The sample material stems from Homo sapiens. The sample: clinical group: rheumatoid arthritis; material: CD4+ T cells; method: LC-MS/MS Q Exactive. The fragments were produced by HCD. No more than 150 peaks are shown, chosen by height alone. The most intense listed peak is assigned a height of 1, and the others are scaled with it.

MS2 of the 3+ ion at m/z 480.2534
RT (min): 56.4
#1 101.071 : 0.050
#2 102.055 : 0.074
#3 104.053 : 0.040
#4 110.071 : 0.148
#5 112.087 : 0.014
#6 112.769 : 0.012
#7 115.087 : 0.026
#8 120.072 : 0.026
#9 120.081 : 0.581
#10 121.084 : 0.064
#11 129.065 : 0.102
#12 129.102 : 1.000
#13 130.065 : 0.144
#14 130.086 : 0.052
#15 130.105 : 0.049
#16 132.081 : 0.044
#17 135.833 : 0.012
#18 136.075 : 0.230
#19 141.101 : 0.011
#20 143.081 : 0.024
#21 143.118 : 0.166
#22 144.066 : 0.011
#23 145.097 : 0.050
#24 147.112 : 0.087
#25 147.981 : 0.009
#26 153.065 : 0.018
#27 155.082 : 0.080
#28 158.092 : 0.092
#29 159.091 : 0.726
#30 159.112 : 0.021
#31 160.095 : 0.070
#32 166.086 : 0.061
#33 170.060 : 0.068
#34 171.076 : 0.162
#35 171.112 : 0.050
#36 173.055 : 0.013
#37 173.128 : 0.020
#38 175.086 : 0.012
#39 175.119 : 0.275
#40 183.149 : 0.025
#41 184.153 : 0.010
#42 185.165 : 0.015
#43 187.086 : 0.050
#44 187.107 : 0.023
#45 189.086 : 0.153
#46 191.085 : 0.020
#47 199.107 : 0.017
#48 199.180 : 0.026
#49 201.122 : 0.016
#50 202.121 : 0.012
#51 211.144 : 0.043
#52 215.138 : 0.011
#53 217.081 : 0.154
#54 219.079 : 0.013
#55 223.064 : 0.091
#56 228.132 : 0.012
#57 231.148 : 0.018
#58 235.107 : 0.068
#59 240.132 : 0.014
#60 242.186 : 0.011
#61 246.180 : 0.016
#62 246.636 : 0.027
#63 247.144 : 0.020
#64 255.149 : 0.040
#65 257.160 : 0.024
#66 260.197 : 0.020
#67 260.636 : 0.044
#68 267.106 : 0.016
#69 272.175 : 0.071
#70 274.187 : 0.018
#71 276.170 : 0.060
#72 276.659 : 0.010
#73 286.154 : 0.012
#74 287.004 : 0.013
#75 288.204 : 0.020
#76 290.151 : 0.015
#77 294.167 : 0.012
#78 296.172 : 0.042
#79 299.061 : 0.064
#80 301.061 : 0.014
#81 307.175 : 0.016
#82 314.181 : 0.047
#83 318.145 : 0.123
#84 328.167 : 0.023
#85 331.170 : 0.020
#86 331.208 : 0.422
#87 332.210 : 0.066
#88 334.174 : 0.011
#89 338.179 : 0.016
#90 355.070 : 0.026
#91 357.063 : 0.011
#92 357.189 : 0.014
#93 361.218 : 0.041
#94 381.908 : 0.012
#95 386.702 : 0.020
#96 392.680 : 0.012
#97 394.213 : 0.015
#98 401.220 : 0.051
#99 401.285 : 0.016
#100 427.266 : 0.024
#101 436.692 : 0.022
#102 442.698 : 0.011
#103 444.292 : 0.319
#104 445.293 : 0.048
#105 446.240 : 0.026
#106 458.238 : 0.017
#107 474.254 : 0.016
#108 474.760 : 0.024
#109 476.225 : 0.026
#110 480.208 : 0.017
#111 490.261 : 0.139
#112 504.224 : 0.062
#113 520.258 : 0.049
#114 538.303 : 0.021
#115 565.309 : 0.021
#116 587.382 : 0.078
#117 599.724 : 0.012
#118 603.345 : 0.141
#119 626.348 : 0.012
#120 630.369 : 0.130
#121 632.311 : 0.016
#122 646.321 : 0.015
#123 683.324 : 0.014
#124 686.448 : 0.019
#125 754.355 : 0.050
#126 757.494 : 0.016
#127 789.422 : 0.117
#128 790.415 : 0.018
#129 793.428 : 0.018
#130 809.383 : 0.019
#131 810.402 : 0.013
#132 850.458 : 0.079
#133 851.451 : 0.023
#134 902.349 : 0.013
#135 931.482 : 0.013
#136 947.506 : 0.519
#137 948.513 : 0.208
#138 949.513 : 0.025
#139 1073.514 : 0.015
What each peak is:
* 175.119 = y1
* 274.187 = y2
* 331.208 = y3
* 444.292 = y4
* 630.369 = y5
* 793.428 = y6
* 850.458 = y7
* 947.506 = y8
* 474.254 = y8++
* 538.303 = y9++
* 217.081 = b2
* 646.321 = b6
* 809.383 = b7
* 158.092 = y1-NH3
* 257.160 = y2-NH3
* 314.181 = y3-NH3
* 427.266 = y4-NH3
* 307.175 = y5-NH3++
* 189.086 = a2
* 143.118 = int IG-CO
* 155.082 = int PG
* 171.112 = int IG
* 276.170 = int FK
* 318.145 = int PGY
* 357.189 = int WIG
* 446.240 = int KPGY
* 504.224 = int PGYW
* 112.087 = imm. R-NH3
* 120.081 = imm. F
* 136.075 = imm. Y
* 159.091 = imm. W
* 121.084 = imm. F isotope
* 160.095 = imm. W isotope
* 332.210 = y3 isotope
* 445.293 = y4 isotope
* 948.513 = y8 isotope
* 949.513 = y8 2nd isotope
Hits:
1) TDFKPGYWIGVR (confident, 99%)
Modifications: none
Calculated mass: 1437.7405 Da
Mass error: -1.5 ppm
Source protein: Tubulin-folding cofactor B (TBCB, Q99426)
Location: 185-196
Measured neutral mass: 1437.738 Da